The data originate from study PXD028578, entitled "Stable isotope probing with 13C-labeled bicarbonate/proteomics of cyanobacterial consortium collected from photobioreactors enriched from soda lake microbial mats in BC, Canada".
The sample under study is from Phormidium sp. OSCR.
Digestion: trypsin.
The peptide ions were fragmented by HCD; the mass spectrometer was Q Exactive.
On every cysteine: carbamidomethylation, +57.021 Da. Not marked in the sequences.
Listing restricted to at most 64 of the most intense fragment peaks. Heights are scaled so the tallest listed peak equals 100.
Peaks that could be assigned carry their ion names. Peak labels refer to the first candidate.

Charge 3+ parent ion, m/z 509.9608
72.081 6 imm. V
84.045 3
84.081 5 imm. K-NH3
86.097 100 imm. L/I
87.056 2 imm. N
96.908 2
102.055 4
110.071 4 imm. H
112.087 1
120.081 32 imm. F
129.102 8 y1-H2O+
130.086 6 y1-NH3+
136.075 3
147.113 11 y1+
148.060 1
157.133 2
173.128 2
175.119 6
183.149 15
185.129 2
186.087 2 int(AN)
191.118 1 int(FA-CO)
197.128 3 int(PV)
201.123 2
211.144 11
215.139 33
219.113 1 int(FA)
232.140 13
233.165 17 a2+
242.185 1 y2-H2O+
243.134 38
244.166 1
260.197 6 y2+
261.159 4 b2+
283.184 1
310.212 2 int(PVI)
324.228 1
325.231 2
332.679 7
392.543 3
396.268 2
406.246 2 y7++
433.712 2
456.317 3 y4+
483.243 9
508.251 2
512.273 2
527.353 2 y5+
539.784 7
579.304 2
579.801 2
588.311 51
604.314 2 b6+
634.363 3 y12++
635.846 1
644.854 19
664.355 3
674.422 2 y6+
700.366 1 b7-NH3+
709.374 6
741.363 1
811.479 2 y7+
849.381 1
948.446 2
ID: LFANTGIHFAPVIK
Certainty: 99%
PTMs: none
Formula: C74H114N18O17
Calculated monoisotopic mass: 1526.8609 Da
Precursor error: -0.2 ppm
Share of listed intensity explained: 46%
Bonds covered: 8 of 13
Observed mass: 1526.861 Da
Order not shown by the fragments: L1-F2, A3-G6, P11-V12